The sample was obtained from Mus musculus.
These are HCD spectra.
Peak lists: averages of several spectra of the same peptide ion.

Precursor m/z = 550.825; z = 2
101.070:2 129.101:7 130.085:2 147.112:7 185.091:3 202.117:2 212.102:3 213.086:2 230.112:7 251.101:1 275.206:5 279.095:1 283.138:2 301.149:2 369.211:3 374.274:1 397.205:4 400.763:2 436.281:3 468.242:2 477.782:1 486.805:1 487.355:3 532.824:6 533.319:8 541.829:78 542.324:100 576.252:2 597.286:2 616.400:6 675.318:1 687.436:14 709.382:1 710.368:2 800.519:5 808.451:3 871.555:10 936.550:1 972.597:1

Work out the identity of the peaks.
y1	147.112
y4	487.355
y5	616.400
y6	687.436
y7	800.519
y7++	400.763
y8	871.555
y8++	436.281
y9	972.597
y9++	486.805
b2	230.112
b3	301.149
b9++	477.782
y1-NH3	130.085
b2-H2O	212.102
b2-NH3	213.086
b3-H2O	283.138
b4-NH3	397.205
b5-NH3	468.242
b6-NH3	597.286
b9-H2O	936.550
a1	101.070
a2	202.117
prec-H2O++	541.829
prec-NH3++	542.324

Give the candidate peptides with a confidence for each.
QTALAERALK, 0.99

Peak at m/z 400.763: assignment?
The peak at m/z 400.763 belongs to y7++, i.e. the last 7 residues (LAERALK), charge 2+.

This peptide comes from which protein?
Stereocilin (Strc, Q8VIM6), residues 1333 to 1342.

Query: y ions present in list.
y1, y4, y5, y6, y7, y8 and y9.